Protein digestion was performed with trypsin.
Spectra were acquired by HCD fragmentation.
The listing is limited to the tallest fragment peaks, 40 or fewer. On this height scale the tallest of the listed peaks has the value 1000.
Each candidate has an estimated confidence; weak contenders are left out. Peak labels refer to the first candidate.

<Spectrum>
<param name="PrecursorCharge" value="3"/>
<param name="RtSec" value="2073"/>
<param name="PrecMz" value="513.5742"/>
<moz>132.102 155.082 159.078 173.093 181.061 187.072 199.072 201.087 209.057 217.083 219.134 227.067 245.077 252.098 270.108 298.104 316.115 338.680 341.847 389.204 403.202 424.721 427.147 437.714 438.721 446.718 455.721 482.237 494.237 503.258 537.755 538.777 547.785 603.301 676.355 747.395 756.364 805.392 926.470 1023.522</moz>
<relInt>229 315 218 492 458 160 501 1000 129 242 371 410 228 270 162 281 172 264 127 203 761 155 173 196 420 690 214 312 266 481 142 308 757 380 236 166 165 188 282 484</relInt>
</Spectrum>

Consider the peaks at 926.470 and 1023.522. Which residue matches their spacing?
Gap of 97.052 observed, consistent with residue mass 97.053 for proline (P).

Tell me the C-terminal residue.
Leucine or isoleucine [L/I].

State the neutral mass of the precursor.
1537.701 Da = 3 × (m/z − 1.00728).

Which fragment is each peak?
y1 = 132.102 | y2 = 219.134 | y6 = 756.364 | y8 = 926.470 | y9 = 1023.522 | y10++ = 547.785 | b2 = 245.077 | b3 = 316.115 | y9-H2O++ = 503.258 | y10-H2O++ = 538.777 | y11-H2O++ = 603.301 | b2-H2O = 227.067 | b3-H2O = 298.104 | b4-H2O = 427.147 | a2 = 217.083 | internal-PGIRDH = 676.355

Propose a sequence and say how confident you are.
#1 EDAEAPGIRDHESL (high)

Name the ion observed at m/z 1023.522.
At m/z 1023.522: y9, corresponding to the last 9 residues (PGIRDHESL), charge 1+.

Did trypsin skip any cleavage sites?
The missed-cleavage count is 1, with no cut after R9.